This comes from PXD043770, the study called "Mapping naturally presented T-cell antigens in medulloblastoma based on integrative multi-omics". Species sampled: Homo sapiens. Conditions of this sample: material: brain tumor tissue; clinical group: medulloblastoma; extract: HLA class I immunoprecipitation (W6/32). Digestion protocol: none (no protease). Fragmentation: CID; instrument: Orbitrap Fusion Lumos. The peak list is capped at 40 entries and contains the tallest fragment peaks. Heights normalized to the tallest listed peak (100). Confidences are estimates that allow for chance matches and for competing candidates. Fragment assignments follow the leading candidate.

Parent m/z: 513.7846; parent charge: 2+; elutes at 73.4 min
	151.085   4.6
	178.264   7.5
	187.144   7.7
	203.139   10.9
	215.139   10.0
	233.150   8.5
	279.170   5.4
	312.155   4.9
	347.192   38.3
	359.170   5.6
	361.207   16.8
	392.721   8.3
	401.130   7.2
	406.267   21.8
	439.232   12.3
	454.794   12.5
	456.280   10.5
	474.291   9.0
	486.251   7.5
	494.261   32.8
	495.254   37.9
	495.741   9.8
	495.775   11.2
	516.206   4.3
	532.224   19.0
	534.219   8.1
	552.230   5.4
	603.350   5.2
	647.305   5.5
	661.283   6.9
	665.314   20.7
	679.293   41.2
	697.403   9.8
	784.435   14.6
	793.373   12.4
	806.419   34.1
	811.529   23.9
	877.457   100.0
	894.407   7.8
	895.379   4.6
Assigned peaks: y(2) (203.139); y(6) (697.403); y(7) (784.435); y(7)^2+ (392.721); b(3)-H2O (312.155); b(7)-H2O (806.419); b(8)-H2O (877.457); b(8)-H2O^2+ (439.232); a(2) (215.139)
Proposed peptide: ELSPHIFAL - fairly high
Molecular formula: C49H75N11O13 | Calculated monoisotopic mass: 1025.5546 Da | Share of listed intensity explained: 33% | Bond coverage: 3 of 8 | From protein: Unconventional myosin-Ib (MYO1B, O43795) | Position in protein: 79-87 | Precursor neutral mass: 1025.555 Da